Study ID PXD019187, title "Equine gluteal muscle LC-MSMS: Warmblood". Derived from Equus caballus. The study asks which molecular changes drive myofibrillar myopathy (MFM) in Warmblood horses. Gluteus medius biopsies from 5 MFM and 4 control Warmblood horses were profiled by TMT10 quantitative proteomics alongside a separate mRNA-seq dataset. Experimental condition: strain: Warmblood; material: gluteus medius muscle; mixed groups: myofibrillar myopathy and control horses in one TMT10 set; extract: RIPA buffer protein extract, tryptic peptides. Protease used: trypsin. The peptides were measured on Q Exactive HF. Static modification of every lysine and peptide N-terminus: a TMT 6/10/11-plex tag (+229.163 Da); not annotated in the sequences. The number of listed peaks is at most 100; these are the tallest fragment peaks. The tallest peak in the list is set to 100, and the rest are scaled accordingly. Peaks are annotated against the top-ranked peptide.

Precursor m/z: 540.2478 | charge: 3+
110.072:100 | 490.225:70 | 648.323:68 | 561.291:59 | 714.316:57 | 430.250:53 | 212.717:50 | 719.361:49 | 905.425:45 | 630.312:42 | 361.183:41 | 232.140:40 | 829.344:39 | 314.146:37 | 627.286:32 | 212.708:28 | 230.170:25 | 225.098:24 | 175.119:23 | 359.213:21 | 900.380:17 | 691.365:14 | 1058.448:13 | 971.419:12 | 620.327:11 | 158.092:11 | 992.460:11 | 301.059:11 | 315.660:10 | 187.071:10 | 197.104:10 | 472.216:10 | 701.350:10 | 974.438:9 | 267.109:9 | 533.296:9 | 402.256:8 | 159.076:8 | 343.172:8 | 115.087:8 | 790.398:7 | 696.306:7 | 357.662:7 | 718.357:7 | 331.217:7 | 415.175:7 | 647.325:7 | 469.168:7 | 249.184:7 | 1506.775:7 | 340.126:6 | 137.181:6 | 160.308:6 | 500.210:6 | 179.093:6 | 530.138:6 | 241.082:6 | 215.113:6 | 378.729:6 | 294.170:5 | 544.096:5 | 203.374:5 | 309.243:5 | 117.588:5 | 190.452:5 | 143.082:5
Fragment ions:
y1	175.119
y2	232.140
y3	361.183
y4	490.225
y5	627.286
y5++	314.146
y6	714.316
y6++	357.662
y7	829.344
y7++	415.175
y8	900.380
y9	971.419
y10	1058.448
b1	359.213
b2	430.250
b3	561.291
b4	648.323
b5	719.361
b6	790.398
b7	905.425
b8	992.460
y1-NH3	158.092
y2-NH3	215.113
y3-H2O	343.172
y4-H2O	472.216
y6-H2O	696.306
b4-H2O	630.312
b5-H2O	701.350
b8-H2O	974.438
a1	331.217
a2	402.256
a3	533.296
a4	620.327
a5	691.365
internal AA-CO	115.087
internal AA	143.082
internal SA	159.076
internal AD	187.071
internal SH-CO	197.104
internal SH	225.098
internal HE	267.109
internal DSH	340.126
internal DSHE	469.168
imm. H	110.072
intact tag	230.170
Rank 1: EAMSAADSHEEGR
Match probability: 0.99
Calculated monoisotopic mass: 1617.7256 Da | Bond coverage: 12 of 12 | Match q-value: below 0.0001 | Protein: Glycogen debranching enzyme (AGL, A8BQB4) | Protein positions: 580-592 | Taxon: Equus caballus | Measured neutral mass: 1617.722 Da | Order not fixed by the main ion series: none